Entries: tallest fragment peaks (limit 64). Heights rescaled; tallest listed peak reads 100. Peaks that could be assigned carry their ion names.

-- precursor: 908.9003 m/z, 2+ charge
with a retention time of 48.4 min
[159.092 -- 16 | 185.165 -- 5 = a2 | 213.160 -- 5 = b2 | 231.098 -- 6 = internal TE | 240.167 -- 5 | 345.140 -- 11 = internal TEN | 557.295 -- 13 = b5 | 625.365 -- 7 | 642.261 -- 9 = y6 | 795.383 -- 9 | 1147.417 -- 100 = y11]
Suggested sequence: IVTENIPC[Methylthio]GTTGTTC[Methylthio]SK
Reliability: 90%
Modified residues: methylthio (MMTS) blocking on C8 and methylthio (MMTS) blocking on C15 | Error: -0.8 ppm | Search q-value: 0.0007 | Source protein: Mucin-5B (MUC5B, Q9HC84) | Position in protein: 937-953 | Species: Homo sapiens | Order not shown by the fragments: I1-V2, T3-N5, P7-T11, G12-K17

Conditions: Sample origin: Homo sapiens. Experimental condition: material: amniotic fluid. The digestion used trypsin. Mass spectrometer: Orbitrap Exploris 480.